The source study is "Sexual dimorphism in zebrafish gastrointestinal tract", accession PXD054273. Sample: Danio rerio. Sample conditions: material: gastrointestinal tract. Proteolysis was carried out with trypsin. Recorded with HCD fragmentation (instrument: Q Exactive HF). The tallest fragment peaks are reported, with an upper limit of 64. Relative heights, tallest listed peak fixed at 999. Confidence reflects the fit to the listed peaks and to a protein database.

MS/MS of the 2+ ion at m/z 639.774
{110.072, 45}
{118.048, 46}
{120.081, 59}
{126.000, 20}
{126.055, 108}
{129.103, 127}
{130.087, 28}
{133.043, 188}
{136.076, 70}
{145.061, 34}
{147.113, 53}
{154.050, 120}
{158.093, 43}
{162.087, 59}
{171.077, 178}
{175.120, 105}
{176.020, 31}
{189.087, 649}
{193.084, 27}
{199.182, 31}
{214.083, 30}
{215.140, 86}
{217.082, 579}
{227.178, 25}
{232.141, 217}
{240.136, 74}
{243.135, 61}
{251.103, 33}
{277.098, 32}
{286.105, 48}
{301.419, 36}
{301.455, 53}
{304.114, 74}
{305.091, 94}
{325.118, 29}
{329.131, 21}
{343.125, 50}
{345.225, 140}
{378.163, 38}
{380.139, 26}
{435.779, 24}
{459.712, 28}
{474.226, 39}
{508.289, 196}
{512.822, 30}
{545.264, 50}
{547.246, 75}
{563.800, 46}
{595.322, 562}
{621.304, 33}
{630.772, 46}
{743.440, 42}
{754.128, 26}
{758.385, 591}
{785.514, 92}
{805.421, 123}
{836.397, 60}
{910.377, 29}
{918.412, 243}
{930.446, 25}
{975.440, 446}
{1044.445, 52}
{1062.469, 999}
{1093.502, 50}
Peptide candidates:
1. SESGC[Carbamidomethyl]YSYLGR: near certain, 99%
Modifications: carbamidomethylation on C5
Chemical formula: C53H79N15O20S
Share of listed intensity explained: 71%
Bond coverage: 9 of 10
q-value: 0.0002
Protein match: Metalloendopeptidase (npsn, F1REP3)
Residues: 143-153
Taxon: Danio rerio
Observed mass: 1277.533 Da
Annotation: y1 at 175.120 | y2 at 232.141 | y3 at 345.225 | y4 at 508.289 | y5 at 595.322 | y6 at 758.385 | y7 at 918.412 | y7++ at 459.712 | y8 at 975.440 | y9 at 1062.469 | b2 at 217.082 | b3 at 304.114 | y1-NH3 at 158.093 | b3-H2O at 286.105 | b4-H2O at 343.125 | a2 at 189.087 | parent-H2O++ at 630.772 | int. SG at 145.061 | int. YS at 251.103 | int. SGC[Carbamidomethyl] at 305.091 | imm(C(cam)) at 133.043 | imm(Y) at 136.076